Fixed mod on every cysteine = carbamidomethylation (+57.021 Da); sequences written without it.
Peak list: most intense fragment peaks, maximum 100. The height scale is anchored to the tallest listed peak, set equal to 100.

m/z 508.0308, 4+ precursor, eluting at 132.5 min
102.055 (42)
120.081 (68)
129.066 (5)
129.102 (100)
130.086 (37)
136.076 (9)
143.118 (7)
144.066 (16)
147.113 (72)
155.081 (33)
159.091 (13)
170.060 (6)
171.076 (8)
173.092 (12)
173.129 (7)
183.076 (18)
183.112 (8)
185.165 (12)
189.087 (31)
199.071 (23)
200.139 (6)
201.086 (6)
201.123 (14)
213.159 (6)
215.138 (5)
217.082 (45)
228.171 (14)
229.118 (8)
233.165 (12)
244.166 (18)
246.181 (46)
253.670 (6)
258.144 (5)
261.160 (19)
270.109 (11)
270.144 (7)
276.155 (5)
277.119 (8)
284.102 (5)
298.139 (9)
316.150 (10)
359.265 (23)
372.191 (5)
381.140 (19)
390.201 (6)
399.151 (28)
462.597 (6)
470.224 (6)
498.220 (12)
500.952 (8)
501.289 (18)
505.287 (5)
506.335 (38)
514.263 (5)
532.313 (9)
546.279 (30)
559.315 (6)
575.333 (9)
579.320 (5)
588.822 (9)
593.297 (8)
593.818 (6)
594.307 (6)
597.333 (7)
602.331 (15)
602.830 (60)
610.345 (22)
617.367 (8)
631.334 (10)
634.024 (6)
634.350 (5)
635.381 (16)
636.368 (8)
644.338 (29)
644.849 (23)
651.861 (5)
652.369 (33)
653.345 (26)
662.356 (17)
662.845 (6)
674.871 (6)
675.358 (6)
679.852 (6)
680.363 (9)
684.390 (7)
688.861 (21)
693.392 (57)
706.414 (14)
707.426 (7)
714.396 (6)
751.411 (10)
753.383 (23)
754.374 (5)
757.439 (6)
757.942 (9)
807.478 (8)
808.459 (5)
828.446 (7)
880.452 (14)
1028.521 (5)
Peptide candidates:
- EASEVKPPRDITAEFLVK - 99%
Formula: C91H149N23O29 | Monoisotopic mass: 2028.0892 Da | Error: +2.4 ppm | Intensity explained: 64% | Cleavages seen: 10 of 17 | Protein match: Lysine-specific histone demethylase 1A (KDM1A, O60341) | Taxon: Homo sapiens | Order not shown by the fragments: S3-V5, P7-T12
Peak identities: 102.055 -> a1; 120.081 -> imm. F; 129.102 -> y1-18; 130.086 -> y1-17; 147.113 -> y1; 173.092 -> a2; 183.076 -> b2-18; 185.165 -> LV-28 internal; 189.087 -> SE-28 internal; 199.071 -> SE-18 internal; 201.086 -> b2; 201.123 -> EV-28 internal; 213.159 -> LV internal; 215.138 -> IT internal; 217.082 -> SE internal; 228.171 -> y2-18; 229.118 -> EV internal; 233.165 -> FL-28 internal; 246.181 -> y2; 253.670 -> y4^2; 261.160 -> FL internal; 270.109 -> b3-18; 277.119 -> EF internal; 298.139 -> SEV-18 internal; 316.150 -> SEV internal; 359.265 -> y3; 372.191 -> EFL-18 internal; 390.201 -> EFL internal; 399.151 -> b4-18; 462.597 -> y12^3; 498.220 -> b5-18; 506.335 -> y4; 546.279 -> b10-18^2; 610.345 -> y16^3; 617.367 -> y5-18; 634.024 -> y17^3; 635.381 -> y5; 653.345 -> b12-18^2; 662.356 -> b12^2; 684.390 -> y12-18^2; 688.861 -> b13-18^2; 693.392 -> y12^2; 706.414 -> y6; 753.383 -> b14-18^2; 757.439 -> y13^2; 757.942 -> y13^2 isotope

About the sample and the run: The sample was obtained from Homo sapiens. Proteolysis: trypsin. Fragmented using HCD.